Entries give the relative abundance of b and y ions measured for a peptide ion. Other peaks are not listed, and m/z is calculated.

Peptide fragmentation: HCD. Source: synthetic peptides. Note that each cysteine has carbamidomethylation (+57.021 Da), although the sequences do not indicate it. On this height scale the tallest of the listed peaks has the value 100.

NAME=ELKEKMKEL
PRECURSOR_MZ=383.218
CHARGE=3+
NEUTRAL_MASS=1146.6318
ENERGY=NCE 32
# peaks
picco 132.102 int. 100 (y1)
picco 243.134 int. 56 (b2)
picco 260.644 int. 5 (y4(2+))
picco 261.145 int. 16 (y2)
picco 324.691 int. 6 (y5(2+))
picco 371.229 int. 14 (b3)
picco 380.207 int. 15 (b6(2+))
picco 389.239 int. 62 (y3)
picco 444.255 int. 24 (b7(2+))
picco 453.260 int. 29 (y7(2+))
picco 500.271 int. 56 (b4)
picco 508.776 int. 95 (b8(2+))
picco 520.280 int. 35 (y4)
picco 648.375 int. 19 (y5)
picco 759.407 int. 14 (b6)
picco 777.417 int. 15 (y6)
picco 887.502 int. 4 (b7)
$$$$

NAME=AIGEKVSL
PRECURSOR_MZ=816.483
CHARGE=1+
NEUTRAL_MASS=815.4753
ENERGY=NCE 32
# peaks
picco 185.128 int. 16 (b2)
picco 242.150 int. 17 (b3)
picco 371.193 int. 40 (b4)
picco 446.297 int. 25 (y4)
picco 499.287 int. 20 (b5)
picco 598.356 int. 100 (b6)
picco 632.361 int. 12 (y6)
picco 685.388 int. 26 (b7)
$$$$

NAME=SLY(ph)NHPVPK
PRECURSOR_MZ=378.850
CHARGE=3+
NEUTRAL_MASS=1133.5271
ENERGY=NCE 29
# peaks
picco 147.113 int. 16 (y1)
picco 201.123 int. 10 (b2)
picco 220.647 int. 15 (y4(2+))
picco 244.166 int. 100 (y2)
picco 289.176 int. 3 (y5(2+))
picco 343.234 int. 5 (y3)
picco 346.198 int. 4 (y6(2+))
picco 348.131 int. 2 (b5(2+))
picco 440.287 int. 18 (y4)
picco 444.153 int. 2 (b3)
picco 467.713 int. 24 (y7(2+))
picco 524.255 int. 6 (y8(2+))
picco 577.346 int. 4 (y5)
picco 691.389 int. 2 (y6)
picco 695.255 int. 7 (b5)
picco 891.376 int. 2 (b7)
picco 934.418 int. 1 (y7)
$$$$

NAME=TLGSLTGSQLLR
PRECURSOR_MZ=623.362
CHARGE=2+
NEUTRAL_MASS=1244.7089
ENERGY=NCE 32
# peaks
picco 175.119 int. 8 (y1)
picco 215.139 int. 33 (b2)
picco 272.160 int. 9 (b3)
picco 288.203 int. 3 (y2)
picco 359.193 int. 9 (b4)
picco 387.727 int. 1 (y7(2+))
picco 401.287 int. 3 (y3)
picco 472.277 int. 2 (b5)
picco 529.346 int. 3 (y4)
picco 616.378 int. 7 (y5)
picco 673.399 int. 40 (y6)
picco 774.447 int. 63 (y7)
picco 887.531 int. 22 (y8)
picco 974.563 int. 15 (y9)
picco 1031.584 int. 100 (y10)
$$$$

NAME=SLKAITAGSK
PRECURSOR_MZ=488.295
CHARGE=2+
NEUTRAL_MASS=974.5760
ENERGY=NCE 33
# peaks
picco 147.113 int. 28 (y1)
picco 201.123 int. 14 (b2)
picco 234.145 int. 8 (y2)
picco 291.166 int. 14 (y3)
picco 329.218 int. 4 (b3)
picco 362.203 int. 14 (y4)
picco 388.237 int. 51 (y8(2+))
picco 400.255 int. 17 (b4)
picco 444.779 int. 5 (y9(2+))
picco 463.251 int. 34 (y5)
picco 513.340 int. 4 (b5)
picco 576.335 int. 43 (y6)
picco 647.372 int. 100 (y7)
picco 742.446 int. 1 (b8)
picco 775.467 int. 54 (y8)
$$$$

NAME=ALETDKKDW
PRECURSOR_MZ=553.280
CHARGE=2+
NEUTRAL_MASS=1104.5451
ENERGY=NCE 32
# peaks
picco 185.128 int. 69 (b2)
picco 205.097 int. 49 (y1)
picco 448.219 int. 40 (y3)
picco 461.219 int. 48 (y7(2+))
picco 517.761 int. 52 (y8(2+))
picco 576.314 int. 32 (y4)
picco 691.341 int. 24 (y5)
picco 792.389 int. 100 (y6)
picco 921.431 int. 66 (y7)
$$$$

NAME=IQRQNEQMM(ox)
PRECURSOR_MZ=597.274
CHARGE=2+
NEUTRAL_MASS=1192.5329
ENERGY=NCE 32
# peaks
picco 166.053 int. 100 (y1)
picco 242.150 int. 6 (b2)
picco 297.094 int. 54 (y2)
picco 385.201 int. 8 (b6(2+))
picco 398.251 int. 12 (b3)
picco 425.152 int. 2 (y3)
picco 449.230 int. 14 (b7(2+))
picco 514.751 int. 5 (b8(2+))
picco 526.310 int. 5 (b4)
picco 640.353 int. 17 (b5)
picco 769.395 int. 47 (b6)
picco 897.454 int. 77 (b7)
picco 952.398 int. 14 (y7)
picco 1028.494 int. 28 (b8)
picco 1080.456 int. 5 (y8)
$$$$

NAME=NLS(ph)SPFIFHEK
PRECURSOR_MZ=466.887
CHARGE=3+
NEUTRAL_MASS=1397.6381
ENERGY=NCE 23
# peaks
picco 147.113 int. 12 (y1)
picco 207.111 int. 5 (y3(2+))
picco 228.134 int. 48 (b2)
picco 276.155 int. 10 (y2)
picco 280.645 int. 13 (y4(2+))
picco 337.187 int. 11 (y5(2+))
picco 395.133 int. 7 (b3)
picco 410.721 int. 3 (y6(2+))
picco 413.214 int. 25 (y3)
picco 459.248 int. 77 (y7(2+))
picco 502.764 int. 35 (y8(2+))
picco 560.283 int. 100 (y4)
picco 579.217 int. 4 (b5)
picco 586.263 int. 79 (y9(2+))
picco 642.805 int. 7 (y10(2+))
picco 673.367 int. 47 (y5)
picco 726.286 int. 17 (b6)
picco 820.435 int. 19 (y6)
picco 917.488 int. 13 (y7)
$$$$

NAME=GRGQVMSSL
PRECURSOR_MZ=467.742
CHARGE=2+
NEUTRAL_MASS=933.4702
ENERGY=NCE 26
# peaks
picco 132.102 int. 55 (y1)
picco 219.134 int. 67 (y2)
picco 306.166 int. 19 (y3)
picco 315.163 int. 10 (b6(2+))
picco 399.210 int. 6 (b4)
picco 437.206 int. 6 (y4)
picco 498.278 int. 56 (b5)
picco 629.319 int. 100 (b6)
picco 716.351 int. 73 (b7)
picco 803.383 int. 72 (b8)
$$$$

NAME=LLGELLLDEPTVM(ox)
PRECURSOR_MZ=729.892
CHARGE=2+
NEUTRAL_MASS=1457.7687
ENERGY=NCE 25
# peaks
picco 166.053 int. 100 (y1)
picco 227.175 int. 8 (b2)
picco 265.122 int. 33 (y2)
picco 284.197 int. 3 (b3)
picco 366.169 int. 4 (y3)
picco 413.239 int. 15 (b4)
picco 463.222 int. 56 (y4)
picco 526.324 int. 21 (b5)
picco 592.265 int. 8 (y5)
picco 639.408 int. 29 (b6)
picco 707.292 int. 6 (y6)
picco 752.492 int. 15 (b7)
picco 820.376 int. 15 (y7)
picco 867.519 int. 11 (b8)
picco 933.460 int. 6 (y8)
picco 996.561 int. 21 (b9)
picco 1046.544 int. 2 (y9)
picco 1093.614 int. 1 (b10)
picco 1194.662 int. 10 (b11)
picco 1232.608 int. 1 (y11)
picco 1293.730 int. 11 (b12)
$$$$

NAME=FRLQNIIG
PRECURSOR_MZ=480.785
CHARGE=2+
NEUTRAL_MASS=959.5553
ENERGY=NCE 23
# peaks
picco 189.123 int. 27 (y2)
picco 330.185 int. 10 (b5(2+))
picco 386.727 int. 52 (b6(2+))
picco 443.269 int. 12 (b7(2+))
picco 545.319 int. 4 (b4)
picco 659.362 int. 29 (b5)
picco 772.446 int. 100 (b6)
$$$$

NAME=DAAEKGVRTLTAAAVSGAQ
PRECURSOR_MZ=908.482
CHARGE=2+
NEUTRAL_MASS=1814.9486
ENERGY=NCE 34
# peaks
picco 147.076 int. 100 (y1)
picco 187.071 int. 29 (b2)
picco 218.114 int. 36 (y2)
picco 258.108 int. 29 (b3)
picco 275.135 int. 13 (y3)
picco 362.167 int. 30 (y4)
picco 387.151 int. 12 (b4)
picco 461.235 int. 8 (y5)
picco 515.246 int. 2 (b5)
picco 521.288 int. 2 (b10(2+))
picco 532.273 int. 2 (y6)
picco 571.812 int. 7 (b11(2+))
picco 572.267 int. 5 (b6)
picco 603.310 int. 1 (y7)
picco 607.330 int. 21 (b12(2+))
picco 642.849 int. 51 (b13(2+))
picco 671.336 int. 4 (b7)
picco 678.367 int. 54 (b14(2+))
picco 727.902 int. 10 (b15(2+))
picco 771.418 int. 4 (b16(2+))
picco 799.928 int. 4 (b17(2+))
picco 827.437 int. 4 (b8)
picco 835.447 int. 2 (b18(2+))
picco 928.485 int. 3 (b9)
picco 1041.569 int. 5 (b10)
picco 1142.616 int. 4 (b11)
picco 1145.627 int. 4 (y12)
picco 1213.654 int. 8 (b12)
picco 1244.696 int. 2 (y13)
picco 1284.691 int. 19 (b13)
picco 1301.717 int. 14 (y14)
picco 1355.728 int. 34 (b14)
picco 1429.812 int. 4 (y15)
picco 1454.796 int. 20 (b15)
picco 1541.828 int. 5 (b16)
picco 1558.855 int. 1 (y16)
picco 1598.850 int. 7 (b17)
picco 1669.887 int. 7 (b18)
$$$$

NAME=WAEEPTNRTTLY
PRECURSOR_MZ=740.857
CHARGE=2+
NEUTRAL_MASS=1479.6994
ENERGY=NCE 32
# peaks
picco 182.081 int. 7 (y1)
picco 258.124 int. 31 (b2)
picco 295.165 int. 5 (y2)
picco 387.166 int. 18 (b3)
picco 483.256 int. 5 (y8(2+))
picco 516.209 int. 5 (b4)
picco 767.405 int. 6 (y6)
picco 868.452 int. 7 (y7)
picco 965.505 int. 100 (y8)
picco 1094.548 int. 21 (y9)
picco 1186.549 int. 3 (b10)
picco 1223.590 int. 31 (y10)
picco 1294.627 int. 21 (y11)
$$$$

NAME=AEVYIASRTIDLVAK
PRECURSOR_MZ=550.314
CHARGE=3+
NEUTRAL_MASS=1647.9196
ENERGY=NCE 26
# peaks
picco 147.113 int. 3 (y1)
picco 201.087 int. 45 (b2)
picco 218.150 int. 4 (y2)
picco 300.155 int. 11 (b3)
picco 430.302 int. 6 (y4)
picco 463.219 int. 2 (b4)
picco 501.801 int. 4 (y9(2+))
picco 537.319 int. 22 (y10(2+))
picco 545.329 int. 2 (y5)
picco 593.861 int. 33 (y11(2+))
picco 675.393 int. 82 (y12(2+))
picco 724.927 int. 100 (y13(2+))
picco 789.448 int. 8 (y14(2+))
$$$$